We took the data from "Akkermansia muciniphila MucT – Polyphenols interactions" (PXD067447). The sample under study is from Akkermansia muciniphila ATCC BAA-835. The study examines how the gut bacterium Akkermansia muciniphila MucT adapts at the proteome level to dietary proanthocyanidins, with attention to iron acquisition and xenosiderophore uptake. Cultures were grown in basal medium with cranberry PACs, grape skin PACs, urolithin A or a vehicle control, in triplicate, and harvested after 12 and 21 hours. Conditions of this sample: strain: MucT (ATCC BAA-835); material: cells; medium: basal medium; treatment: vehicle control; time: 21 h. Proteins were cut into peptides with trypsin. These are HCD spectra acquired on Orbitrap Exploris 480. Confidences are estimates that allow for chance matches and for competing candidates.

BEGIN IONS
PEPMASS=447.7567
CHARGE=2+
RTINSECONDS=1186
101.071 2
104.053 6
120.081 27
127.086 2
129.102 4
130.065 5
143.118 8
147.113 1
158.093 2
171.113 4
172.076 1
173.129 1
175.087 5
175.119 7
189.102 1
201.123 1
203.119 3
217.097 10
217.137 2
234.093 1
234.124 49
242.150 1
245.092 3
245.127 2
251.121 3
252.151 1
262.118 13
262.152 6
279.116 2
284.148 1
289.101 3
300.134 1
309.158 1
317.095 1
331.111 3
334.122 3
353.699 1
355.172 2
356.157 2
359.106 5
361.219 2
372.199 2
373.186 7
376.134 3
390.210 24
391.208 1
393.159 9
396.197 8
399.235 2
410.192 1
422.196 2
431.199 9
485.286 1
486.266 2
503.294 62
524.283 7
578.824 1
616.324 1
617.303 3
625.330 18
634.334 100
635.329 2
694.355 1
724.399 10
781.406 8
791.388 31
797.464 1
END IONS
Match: GLVTYSVR (fairly high)
PTMs: none
Elemental formula: C40H67N11O12
Calculated mass: 893.4971 Da
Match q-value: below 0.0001
Source protein: GTP cyclohydrolase FolE2 (folE2, B2ULP4)
Protein positions: 166-173
Organism: Akkermansia muciniphila
Observed mass: 893.499 Da
Stretches of unproven order: G1-L2, S6-V7
Assignments: a2 143.118 | y1-NH3 158.093 | b2 171.113 | y1 175.119 | y6-H2O²⁺ 353.699 | y3 361.219 | y4 524.283 | y5 625.330 | y6 724.399
Another precursor seems to contribute: NFMIQSR, 2+, precursor 448.23. Ions: b2 262.118 | y2 262.152 | y3 390.210 | b3 393.159 | y4 503.294 | y5 634.334 | y6 781.406